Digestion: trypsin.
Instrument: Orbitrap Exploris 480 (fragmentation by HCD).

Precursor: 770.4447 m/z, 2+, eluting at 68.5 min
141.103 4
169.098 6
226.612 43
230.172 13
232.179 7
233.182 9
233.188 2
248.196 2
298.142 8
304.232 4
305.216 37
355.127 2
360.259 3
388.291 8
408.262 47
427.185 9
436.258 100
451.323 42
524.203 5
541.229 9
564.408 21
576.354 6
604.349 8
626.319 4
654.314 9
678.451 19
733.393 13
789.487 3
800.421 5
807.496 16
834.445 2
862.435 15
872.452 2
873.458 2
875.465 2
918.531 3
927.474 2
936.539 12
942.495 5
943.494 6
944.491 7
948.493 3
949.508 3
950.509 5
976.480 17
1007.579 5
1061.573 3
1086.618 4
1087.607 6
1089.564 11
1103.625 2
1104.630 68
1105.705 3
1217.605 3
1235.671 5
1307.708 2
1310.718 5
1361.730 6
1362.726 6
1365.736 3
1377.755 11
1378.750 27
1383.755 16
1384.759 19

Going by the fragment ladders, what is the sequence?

Precursor record: m/z 770.4447 | charge 2+ | neutral mass 1538.875 Da.

y series from the C-terminal end, starting value H2O + H+ (19.018):
y1 451.323: +432.305 = K(+304.21)
y2 564.408: +113.085 = L/I
y3 678.451: +114.043 = N
y4 807.496: +129.045 = E
y5 936.539: +129.043 = E
y6 1007.579: +71.040 = A
y7 1104.630: +97.051 = P
Last y ion to MH+: 435.25 = M with the terminal +304.21

b-ion ladder, read starting at the N-terminus, from a single proton (1.007):
b1 436.258: +435.251 = M with the terminal +304.21
b3 604.349: +168.091 = maybe A + P; order not shown
b4 733.393: +129.044 = E
b5 862.435: +129.042 = E
b6 976.480: +114.045 = N
b7 1089.564: +113.084 = L/I
Last b -> MH+ - H2O (whole peptide): 432.31 = K(+304.21)

Calculated mass 1538.862 Da; matched peptide [TMTpro]-MPAEENLK[TMTpro]. The ladders do not distinguish L from I.

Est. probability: 0.99
Ion assignments:
ion	m/z
y1+	451.323
y2+	564.408
y3+	678.451
y4+	807.496
y5+	936.539
y6+	1007.579
y7+	1104.630
b1+	436.258
b3+	604.349
b4+	733.393
b5+	862.435
b6+	976.480
b7+	1089.564
y4-H2O+	789.487
y5-H2O+	918.531
y7-H2O+	1086.618
y7-NH3+	1087.607
a1+	408.262
a3+	576.354
a5+	834.445
a7+	1061.573
internal-PA-CO	141.103
internal-PA	169.098
internal-PAE	298.142
internal-PAEE	427.185
internal-PAEEN	541.229
internal-PAEENL	654.314
tag ion	305.216